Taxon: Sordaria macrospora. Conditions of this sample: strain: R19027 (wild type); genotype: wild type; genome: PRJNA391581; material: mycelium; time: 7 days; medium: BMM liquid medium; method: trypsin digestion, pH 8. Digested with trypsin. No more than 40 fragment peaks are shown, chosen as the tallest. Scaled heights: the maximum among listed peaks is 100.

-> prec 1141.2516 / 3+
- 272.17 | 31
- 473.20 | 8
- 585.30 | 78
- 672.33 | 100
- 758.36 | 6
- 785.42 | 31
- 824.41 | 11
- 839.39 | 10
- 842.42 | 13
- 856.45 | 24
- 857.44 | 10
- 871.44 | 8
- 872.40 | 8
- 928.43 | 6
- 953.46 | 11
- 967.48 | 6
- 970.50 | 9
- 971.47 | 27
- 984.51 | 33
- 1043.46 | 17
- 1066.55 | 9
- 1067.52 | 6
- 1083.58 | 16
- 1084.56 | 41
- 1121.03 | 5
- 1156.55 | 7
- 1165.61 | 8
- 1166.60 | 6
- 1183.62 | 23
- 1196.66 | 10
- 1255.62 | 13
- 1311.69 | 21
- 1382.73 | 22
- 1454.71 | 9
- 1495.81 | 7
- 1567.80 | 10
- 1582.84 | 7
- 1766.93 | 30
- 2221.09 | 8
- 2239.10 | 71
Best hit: VNPTSETIELVPSSSNPSSIADLVQAISPSEPR [almost certain, 99%]
Elemental formula: C146H241N39O55
Backbone bonds with an ion: 16 of 32
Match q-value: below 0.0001
From protein: Twinfilin (SMACR_05307, A0A8S8ZSN1)
Residues: 209-241
Taxon: Sordaria macrospora
Measured neutral mass: 3420.733 Da
Labelled peaks: 672.33 y_6 | 585.30 y_5 | 984.51 y_9 | 785.42 y_7 | 272.17 y_2 | 1766.93 y_17 | 971.47 b_9 | 856.45 y_8 | 1183.62 b_11 | 1382.73 y_13 | 1311.69 y_12 | 1083.58 y_10 | 842.42 b_8 | 824.41 b_8-H2O | 953.46 b_9-H2O | 1196.66 y_11 | 1066.55 b_10-H2O | 473.20 internal-PSSSN | 1165.61 b_11-H2O | 1495.81 y_14 | 1582.84 y_15 | 1166.60 b_11-NH3 | 1067.52 b_10-NH3 | 967.48 y_9-NH3